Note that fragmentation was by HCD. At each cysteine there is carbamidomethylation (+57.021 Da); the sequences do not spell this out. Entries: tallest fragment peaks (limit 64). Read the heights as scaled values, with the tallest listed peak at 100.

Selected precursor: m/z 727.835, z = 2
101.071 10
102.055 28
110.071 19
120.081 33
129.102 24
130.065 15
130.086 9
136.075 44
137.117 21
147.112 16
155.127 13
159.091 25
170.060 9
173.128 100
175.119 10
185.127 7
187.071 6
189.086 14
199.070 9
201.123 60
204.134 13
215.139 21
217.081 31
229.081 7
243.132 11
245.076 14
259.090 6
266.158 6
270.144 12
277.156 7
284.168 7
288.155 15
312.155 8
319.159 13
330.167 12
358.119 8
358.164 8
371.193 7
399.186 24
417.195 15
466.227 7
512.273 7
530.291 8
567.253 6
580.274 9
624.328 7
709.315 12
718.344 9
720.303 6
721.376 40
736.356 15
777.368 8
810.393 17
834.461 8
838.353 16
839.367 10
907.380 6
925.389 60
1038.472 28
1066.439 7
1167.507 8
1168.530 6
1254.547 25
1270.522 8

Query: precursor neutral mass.
Multiplying (m/z − 1.00728) by 2 gives a neutral mass of 1453.655 Da.

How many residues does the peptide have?
Its length is 13 residues.

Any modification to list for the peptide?
No, none to report.

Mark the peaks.
147.11: y1 +K, 204.13: y2 +G, 319.16: y3 +D, 466.23: y4 +F, 580.27: y5 +N, 709.32: y6 +E, 838.35: y7 +E, 925.39: y8 +S, 1038.47: y9 +L, 1167.51: y10 +E, 1254.55: y11 +S, 201.12: b2 +SL, 288.16: b3 +S, 417.20: b4 +E, 129.10: y1-H2O, 130.09: y1-NH3, 907.38: y8-H2O, 270.14: b3-H2O, 399.19: b4-H2O, 512.27: b5-H2O, 173.13: a2, 189.09: int SE-CO, 199.07: int SE-H2O, 215.14: int EL-CO, 217.08: int SE, 243.13: int EL, 259.09: int EE, 312.16: int LSE-H2O, 330.17: int LSE, 102.06: imm E, 120.08: imm F

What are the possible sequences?
SLSELSEENFDGK 99%